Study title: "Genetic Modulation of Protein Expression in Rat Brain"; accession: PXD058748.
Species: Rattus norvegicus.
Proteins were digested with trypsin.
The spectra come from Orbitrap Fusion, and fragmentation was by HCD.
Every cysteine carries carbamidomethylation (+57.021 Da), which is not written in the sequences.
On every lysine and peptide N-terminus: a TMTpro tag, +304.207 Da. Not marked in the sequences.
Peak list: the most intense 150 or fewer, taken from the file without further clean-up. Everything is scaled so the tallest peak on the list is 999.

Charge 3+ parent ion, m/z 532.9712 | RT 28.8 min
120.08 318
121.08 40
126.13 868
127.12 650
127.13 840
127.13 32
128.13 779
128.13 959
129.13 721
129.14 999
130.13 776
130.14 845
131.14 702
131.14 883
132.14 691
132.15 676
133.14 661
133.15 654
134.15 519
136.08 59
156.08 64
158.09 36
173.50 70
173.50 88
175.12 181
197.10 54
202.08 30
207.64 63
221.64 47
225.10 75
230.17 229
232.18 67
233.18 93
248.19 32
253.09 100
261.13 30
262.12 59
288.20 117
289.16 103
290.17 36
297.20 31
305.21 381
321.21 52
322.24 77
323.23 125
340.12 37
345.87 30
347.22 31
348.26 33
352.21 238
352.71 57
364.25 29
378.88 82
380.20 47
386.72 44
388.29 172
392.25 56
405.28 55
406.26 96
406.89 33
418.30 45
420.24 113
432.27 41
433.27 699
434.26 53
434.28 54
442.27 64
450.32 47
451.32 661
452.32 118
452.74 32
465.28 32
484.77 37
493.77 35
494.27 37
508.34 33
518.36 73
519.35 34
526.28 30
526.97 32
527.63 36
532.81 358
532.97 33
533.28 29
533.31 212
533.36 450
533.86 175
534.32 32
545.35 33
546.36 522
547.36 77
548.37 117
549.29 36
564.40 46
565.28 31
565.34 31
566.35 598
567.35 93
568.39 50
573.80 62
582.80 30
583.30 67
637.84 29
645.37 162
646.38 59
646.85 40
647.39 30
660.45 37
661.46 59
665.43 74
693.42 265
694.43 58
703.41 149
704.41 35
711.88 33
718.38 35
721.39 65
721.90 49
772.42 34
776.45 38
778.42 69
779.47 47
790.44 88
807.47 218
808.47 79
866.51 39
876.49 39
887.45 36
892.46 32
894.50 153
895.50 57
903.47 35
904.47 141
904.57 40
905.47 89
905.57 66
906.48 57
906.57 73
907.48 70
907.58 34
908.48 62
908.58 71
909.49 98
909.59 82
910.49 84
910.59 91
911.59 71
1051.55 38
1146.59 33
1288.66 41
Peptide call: QLFNSHDK, probability 99%
Chemical formula: C59[13C]14H115N15[15N]4O20 | Monoisotopic mass: 1595.8917 Da | Precursor error: +0.1 ppm | Bonds covered: 7 of 7 | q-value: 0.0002 | Organism: Rattus norvegicus | Observed mass: 1595.892 Da | Residues the ladder does not order: none
Assignments:
ion	m/z
y_1	451.32
y_2	566.35
y_3	703.41
y_3 2+	352.21
y_4	790.44
y_5	904.47
y_5 2+	452.74
y_6	1051.55
y_6 2+	526.28
b_1	433.27
b_2	546.36
b_3	693.42
b_4	807.47
b_5	894.50
b_7	1146.59
b_7 2+	573.80
y_4-H2O	772.42
y_4-H2O 2+	386.72
y_5-NH3	887.45
b_5-H2O	876.49
b_7-NH3 2+	565.28
a_1	405.28
a_2	518.36
a_3	665.43
a_4	779.47
a_5	866.51
precursor-H2O 3+	526.97
precursor 3+	532.97
int(SH-CO)	197.10
int(NS)	202.08
int(SH)	225.10
int(HD)	253.09
int(FN)	262.12
int(SHD)	340.12
imm(F)	120.08
intact tag	305.21
reporter	126.13
reporter	127.12
reporter	127.13
reporter	127.13
reporter	128.13
reporter	128.13
reporter	129.13
reporter	129.14
reporter	130.13
reporter	130.14
reporter	131.14
reporter	131.14
reporter	132.14
reporter	132.15
reporter	133.14
reporter	133.15
reporter	134.15
imm(F) 13C	121.08
y_3 2+ 13C	352.71
b_1 13C	434.28
y_1 13C	452.32
b_2 13C	547.36
y_2 13C	567.35
b_3 13C	694.43
y_3 13C	704.41
b_4 13C	808.47
b_5 13C	895.50
y_5 13C	905.47
y_5 13C2	906.48